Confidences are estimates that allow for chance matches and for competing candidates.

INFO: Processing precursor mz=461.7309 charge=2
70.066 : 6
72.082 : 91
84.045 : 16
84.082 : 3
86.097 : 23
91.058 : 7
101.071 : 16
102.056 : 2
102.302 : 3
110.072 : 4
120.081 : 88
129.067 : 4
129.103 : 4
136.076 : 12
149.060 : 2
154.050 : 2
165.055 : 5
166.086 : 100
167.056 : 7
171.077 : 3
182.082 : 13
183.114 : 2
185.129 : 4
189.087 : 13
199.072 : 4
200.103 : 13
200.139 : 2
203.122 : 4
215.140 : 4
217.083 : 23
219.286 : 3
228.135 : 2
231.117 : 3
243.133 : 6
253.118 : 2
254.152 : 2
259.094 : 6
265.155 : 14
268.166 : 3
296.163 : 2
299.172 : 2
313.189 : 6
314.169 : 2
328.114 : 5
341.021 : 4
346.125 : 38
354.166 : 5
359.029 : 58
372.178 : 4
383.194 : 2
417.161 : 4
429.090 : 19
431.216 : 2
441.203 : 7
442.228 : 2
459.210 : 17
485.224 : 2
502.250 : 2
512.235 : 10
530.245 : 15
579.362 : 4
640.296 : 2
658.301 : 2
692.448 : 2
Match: SEELAQVF
Reliability: firm, 99%
Theoretical neutral mass: 921.4444 Da
Explained intensity: 75%
Bond coverage: 6 of 7
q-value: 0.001
Organism: Homo sapiens
Matched peaks: 166.086 y1, 265.155 y2, 217.083 b2, 346.125 b3, 459.210 b4, 530.245 b5, 658.301 b6, 199.072 b2-H2O, 328.114 b3-H2O, 441.203 b4-H2O, 512.235 b5-H2O, 640.296 b6-H2O, 189.087 a2, 431.216 a4, 502.250 a5, 185.129 internal-LA, 200.103 internal-AQ, 200.139 internal-QV-CO, 215.140 internal-EL-CO, 228.135 internal-QV, 243.133 internal-EL, 259.094 internal-EE, 296.163 internal-ELA-H2O, 299.172 internal-AQV, 313.189 internal-LAQ, 314.169 internal-ELA, 354.166 internal-EEL-H2O, 372.178 internal-EEL, 442.228 internal-ELAQ, 72.082 imm(V), 84.045 imm(E-H2O), 86.097 imm(L/I), 101.071 imm(Q), 102.056 imm(E), 120.081 imm(F)

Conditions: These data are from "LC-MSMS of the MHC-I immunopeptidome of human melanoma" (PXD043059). Sampled organism(s): Homo sapiens. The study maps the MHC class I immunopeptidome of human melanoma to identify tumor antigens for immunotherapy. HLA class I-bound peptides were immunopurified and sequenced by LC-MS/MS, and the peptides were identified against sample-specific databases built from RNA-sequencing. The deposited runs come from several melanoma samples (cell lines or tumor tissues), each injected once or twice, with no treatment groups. Sample details: extract: MHC class I immunoprecipitated peptides. The workflow contained no protease digestion step. The mass spectrometer was orbitrap.